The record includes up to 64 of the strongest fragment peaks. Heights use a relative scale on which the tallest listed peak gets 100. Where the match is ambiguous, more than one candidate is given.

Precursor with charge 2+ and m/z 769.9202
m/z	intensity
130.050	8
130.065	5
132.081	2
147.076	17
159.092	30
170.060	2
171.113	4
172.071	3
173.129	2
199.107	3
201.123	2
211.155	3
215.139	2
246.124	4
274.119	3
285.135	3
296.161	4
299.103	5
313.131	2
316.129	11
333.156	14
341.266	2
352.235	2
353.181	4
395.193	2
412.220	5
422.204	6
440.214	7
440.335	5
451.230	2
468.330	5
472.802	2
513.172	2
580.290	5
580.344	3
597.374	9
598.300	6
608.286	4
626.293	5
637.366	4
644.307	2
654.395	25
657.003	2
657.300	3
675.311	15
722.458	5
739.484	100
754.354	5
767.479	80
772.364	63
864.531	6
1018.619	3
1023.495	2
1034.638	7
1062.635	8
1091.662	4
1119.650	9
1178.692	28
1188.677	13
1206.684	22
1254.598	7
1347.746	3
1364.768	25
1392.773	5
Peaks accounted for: 147.076: y1, 333.156: y2, 675.311: y6, 772.364: y7, 468.330: b4, 597.374: b5, 654.395: b6, 767.479: b7, 864.531: b8, 1062.635: b10, 1119.650: b11, 1206.684: b12, 1392.773: b13, 130.050: y1-17, 316.129: y2-17, 657.300: y6-18, 754.354: y7-18, 352.235: b3-17, 580.344: b5-17, 637.366: b6-17, 1188.677: b12-18, 341.266: a3, 440.335: a4, 739.484: a7, 1034.638: a10, 1091.662: a11, 1178.692: a12, 1364.768: a13, 171.113: int. GL, 199.107: int. PT, 246.124: int. SW-28, 274.119: int. SW, 296.161: int. PPT, 353.181: int. PPTG, 440.214: int. PPTGS, 626.293: int. PPTGSW, 159.092: immonium W
Top hit: RVIVEGLPPTGSWQ
Estimated confidence: secure
Modifications: none; Molecular formula: C70H111N19O20; Precursor error: +0.4 ppm; Bonds covered: 9 of 13; Measured neutral mass: 1537.826 Da; Termini: one end was not made by the enzyme

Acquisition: Taxon: Caenorhabditis elegans. Conditions of this sample: strain: syp-4::ha(ie29); gfp::cosa-1(meIs8); genotype: HA-tagged SYP-4, GFP-tagged COSA-1; material: meiotic nuclei from germline; time: young adult (48 hours after L1); medium: peptone-enriched nematode growth medium with E. coli OP50; treatment: bait: anti-HA antibody (SYP-4::HA); extract: anti-HA immunoprecipitation, in-gel digestion. Peptides were generated by digestion with chymotrypsin.